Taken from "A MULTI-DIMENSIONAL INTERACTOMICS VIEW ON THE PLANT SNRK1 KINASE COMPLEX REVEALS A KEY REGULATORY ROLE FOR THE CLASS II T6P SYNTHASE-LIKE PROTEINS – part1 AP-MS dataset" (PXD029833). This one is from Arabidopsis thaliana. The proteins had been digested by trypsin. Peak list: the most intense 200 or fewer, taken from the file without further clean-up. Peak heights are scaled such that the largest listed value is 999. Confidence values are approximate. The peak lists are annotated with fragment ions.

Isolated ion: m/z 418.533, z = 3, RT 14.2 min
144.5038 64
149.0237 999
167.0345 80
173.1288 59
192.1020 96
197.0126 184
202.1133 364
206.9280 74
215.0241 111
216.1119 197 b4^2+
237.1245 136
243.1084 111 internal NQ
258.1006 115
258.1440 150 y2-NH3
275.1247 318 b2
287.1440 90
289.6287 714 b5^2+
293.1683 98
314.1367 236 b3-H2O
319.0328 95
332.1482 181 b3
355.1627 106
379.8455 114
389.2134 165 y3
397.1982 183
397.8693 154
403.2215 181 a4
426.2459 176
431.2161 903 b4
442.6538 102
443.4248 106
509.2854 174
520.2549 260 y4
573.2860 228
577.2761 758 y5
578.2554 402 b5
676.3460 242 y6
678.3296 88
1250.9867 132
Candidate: HHGVM[+15.9949]VGMNQK
ID confidence: 99%
Mods: oxidation on M5
Elemental formula: C51H84N18O15S2
Intensity explained: 54%
Precursor neutral mass: 1252.577 Da
Order not fixed by the main ion series: N9-K11